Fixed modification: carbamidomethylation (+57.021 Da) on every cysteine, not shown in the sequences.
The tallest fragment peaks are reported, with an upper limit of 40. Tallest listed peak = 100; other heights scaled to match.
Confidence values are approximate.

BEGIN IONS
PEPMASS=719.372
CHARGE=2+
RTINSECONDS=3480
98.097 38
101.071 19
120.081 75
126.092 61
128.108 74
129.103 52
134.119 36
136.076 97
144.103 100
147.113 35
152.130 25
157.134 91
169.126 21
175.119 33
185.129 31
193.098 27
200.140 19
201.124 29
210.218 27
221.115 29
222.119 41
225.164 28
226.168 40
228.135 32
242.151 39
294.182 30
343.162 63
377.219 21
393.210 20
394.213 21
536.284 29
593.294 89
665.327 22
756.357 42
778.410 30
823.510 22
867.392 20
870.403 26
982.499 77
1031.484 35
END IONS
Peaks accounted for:
175.119: y1
536.284: y4
665.327: y5
778.410: y6
982.499: y8
228.135: b2
343.162: b3
200.140: a2
120.081: imm(F)
136.076: imm(Y)
Putative IDs:
1) INDLGFIETPYR	99%
Elemental formula: C66H100N16O20 | Calculated mass: 1436.7300 Da | Cleavages seen: 7 of 11 | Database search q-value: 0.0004 | Measured neutral mass: 1436.729 Da

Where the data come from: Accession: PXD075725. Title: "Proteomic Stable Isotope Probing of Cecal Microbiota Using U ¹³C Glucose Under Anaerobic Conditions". The sample: organism: mouse cecal microbiota; treatment: 100% U-13C glucose labelling; medium: deoxygenated M9 medium with 0.3 g/L sodium thioglycolate; setting: anaerobic incubation. Proteins were proteolysed with trypsin. For these measurements the instrument was Orbitrap Fusion Lumos and fragmentation was done by HCD.